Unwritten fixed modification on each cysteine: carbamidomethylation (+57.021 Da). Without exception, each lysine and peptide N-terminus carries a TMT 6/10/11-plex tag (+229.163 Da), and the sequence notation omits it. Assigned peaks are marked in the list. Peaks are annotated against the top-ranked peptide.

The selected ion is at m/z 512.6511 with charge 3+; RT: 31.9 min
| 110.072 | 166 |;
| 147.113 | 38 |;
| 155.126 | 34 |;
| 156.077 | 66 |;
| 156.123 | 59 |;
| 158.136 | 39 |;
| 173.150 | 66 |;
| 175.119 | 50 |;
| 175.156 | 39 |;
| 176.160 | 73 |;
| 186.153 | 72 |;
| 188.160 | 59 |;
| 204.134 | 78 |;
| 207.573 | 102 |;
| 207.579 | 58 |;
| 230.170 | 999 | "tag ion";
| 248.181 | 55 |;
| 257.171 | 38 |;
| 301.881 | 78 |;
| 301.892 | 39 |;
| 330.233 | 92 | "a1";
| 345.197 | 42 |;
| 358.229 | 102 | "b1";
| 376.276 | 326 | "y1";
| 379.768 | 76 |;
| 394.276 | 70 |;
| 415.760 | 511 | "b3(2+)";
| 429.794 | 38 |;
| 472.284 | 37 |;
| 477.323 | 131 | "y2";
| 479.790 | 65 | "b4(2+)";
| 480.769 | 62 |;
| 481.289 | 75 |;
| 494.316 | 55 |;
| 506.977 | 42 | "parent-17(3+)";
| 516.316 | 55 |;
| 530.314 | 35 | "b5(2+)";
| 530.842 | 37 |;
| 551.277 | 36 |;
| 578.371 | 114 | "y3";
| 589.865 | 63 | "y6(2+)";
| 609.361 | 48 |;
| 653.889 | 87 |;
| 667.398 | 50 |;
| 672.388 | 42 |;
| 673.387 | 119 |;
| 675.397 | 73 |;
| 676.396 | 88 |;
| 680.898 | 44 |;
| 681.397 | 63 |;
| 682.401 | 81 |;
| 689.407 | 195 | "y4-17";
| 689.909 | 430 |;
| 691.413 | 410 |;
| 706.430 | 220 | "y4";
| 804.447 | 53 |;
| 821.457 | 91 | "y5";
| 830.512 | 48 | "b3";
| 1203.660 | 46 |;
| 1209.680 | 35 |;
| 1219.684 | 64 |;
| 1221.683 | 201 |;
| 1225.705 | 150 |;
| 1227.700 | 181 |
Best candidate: QKDQTTK
Estimated probability: 99%
Monoisotopic mass: 1534.9287 Da; Share of listed intensity explained: 43%; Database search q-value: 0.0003; Neutral mass: 1534.931 Da; Stretches of unproven order: none

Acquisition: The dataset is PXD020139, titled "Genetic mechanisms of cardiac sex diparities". Sample source (organism): Mus musculus. Sample conditions: material: heart; mixed conditions: sexes and strains or genotypes in one TMT set; fraction: 3. The protein sample was treated with trypsin for digestion. Precursors were fragmented using HCD; instrument: Q Exactive HF.